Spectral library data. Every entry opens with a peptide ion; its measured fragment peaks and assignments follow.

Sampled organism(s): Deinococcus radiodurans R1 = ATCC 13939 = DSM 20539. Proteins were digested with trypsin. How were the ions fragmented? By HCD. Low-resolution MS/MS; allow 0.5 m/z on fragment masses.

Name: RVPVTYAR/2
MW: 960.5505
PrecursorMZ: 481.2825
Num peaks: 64
102.11 15
110.20 38
112.23 19
115.09 29
120.12 17
126.11 25
127.19 24
129.23 64 a1
130.09 24
136.13 81 imm. Y
157.12 30 y1-H2O
158.08 21
169.25 22
171.18 27
173.26 17
175.17 63 y1
195.05 19
198.16 20
211.17 23
223.21 16
228.19 21 a2 or y2-H2O
229.20 15
244.16 16
256.37 20
285.15 18
295.43 16
314.13 18
318.35 21
359.16 15
367.23 21
368.14 27
373.93 15
376.21 25
377.09 21
392.04 20
395.22 26
404.99 19
422.32 18
425.34 32
426.69 24
444.28 34
449.25 18
455.37 16
463.03 19
472.55 48 parent-H2O 2+
474.98 25
476.06 15
487.26 17
507.55 17
526.03 19
539.33 17
553.36 18 b5
564.33 18
569.86 17
586.44 15
592.30 15
596.41 100
597.46 34
632.52 18
706.40 82 y6
716.43 31 b6
734.36 17
787.56 40 b7
805.54 16 y7
ID confidence: probable

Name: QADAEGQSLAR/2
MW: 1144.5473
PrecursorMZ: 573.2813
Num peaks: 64
128.17 6
129.18 8
154.16 7
155.13 11
159.19 6
172.20 21 a2
173.08 13
175.22 18 y1
182.13 10
185.15 10
201.11 15
208.31 9
216.57 7
266.22 7
291.70 6
297.19 13 b3-H2O
298.09 24
300.11 11
304.03 8
315.25 8 b3
316.49 9 y6 2+
341.14 12
356.32 6
359.30 7 y3
364.21 7
366.79 7
367.99 11
369.22 11
380.94 13 y7 2+
391.22 7
409.13 11
442.34 8
446.42 17 y4
447.70 8
456.32 10
463.62 12
466.15 9
480.22 8
498.18 6
500.37 10
515.26 6 b5
528.97 9
536.04 8
555.79 7
564.48 40 parent-H2O 2+
614.46 14 y6-NH3
631.55 100 y6
650.27 12
677.79 10
697.77 7
702.43 9
760.67 35 y7
783.20 8
790.55 8
802.63 7
803.74 6
831.57 35 y8
832.67 11 y8 13C
844.46 7
883.49 7 b9-NH3
932.56 13
946.65 70 y9
947.76 10 y9 13C
1017.76 13 y10
ID confidence: confident

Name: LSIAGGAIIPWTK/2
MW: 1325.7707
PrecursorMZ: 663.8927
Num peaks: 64
120.13 10
129.17 5 y1-H2O
130.09 7 y1-NH3
147.09 7 y1
157.18 8
173.24 15 a2
183.12 5 b2-H2O
185.13 8
193.16 5
201.22 22 b2
217.21 6
229.28 5
230.19 7 y2-H2O
234.13 15
242.12 5
248.26 15 y2
256.26 9
257.16 11
261.14 6
272.18 9
284.14 9
296.22 23 b3-H2O
299.23 8
308.15 6
311.27 7
314.37 5 b3
325.24 5
357.28 5 a4
367.48 4 b4-H2O
370.30 7
385.27 14 b4
403.25 5
404.23 7
410.30 5
412.26 5
439.26 9
449.31 9
456.95 9
483.40 7
513.49 8
531.40 100 y4
532.38 17 y4 13C
552.33 6 b7-H2O
555.40 6
570.42 6 b7
640.60 4
644.49 18 y5
645.38 11
646.50 9
655.30 4
757.54 13 y6
781.65 7
882.81 5
883.92 4
885.72 11 y8
905.58 6
942.70 36 y9
943.69 17 y9 13C
1013.74 33 y10
1014.75 14 y10 13C
1065.78 14
1126.91 6 y11
1213.93 7 y12
1222.73 4
ID confidence: confident

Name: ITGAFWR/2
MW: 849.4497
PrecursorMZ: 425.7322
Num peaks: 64
101.18 5
110.14 7
120.09 20 imm. F
127.06 5
129.19 18
136.21 5
138.20 30
141.03 5
142.19 21
152.23 9
155.11 10
157.14 22 y1-H2O
159.14 15 imm. W
175.27 31 y1
183.22 8
187.13 34 a2
198.14 10
199.15 5
207.30 20
212.21 6
215.20 17 b2
223.16 6
230.10 8
233.22 8
239.26 6
244.19 5 a3
253.20 36
254.21 7
283.18 7
286.06 6
295.35 6
296.37 7
299.48 5
306.20 7
315.24 8 a4
326.43 6
327.27 5
343.20 6
344.34 19 y2-NH3
345.27 6
352.41 7
361.28 9 y2
377.17 12
379.32 12
386.23 5
390.27 5
407.35 13
408.30 12
428.36 6
499.51 10
508.30 10 y3
529.34 12
535.32 6
579.37 11 y4
583.40 18
590.56 9
636.44 100 y5
637.32 10 y5 13C
666.57 17
693.58 6
703.49 7
737.49 91 y6
738.46 8 y6 13C
747.45 6
ID confidence: confident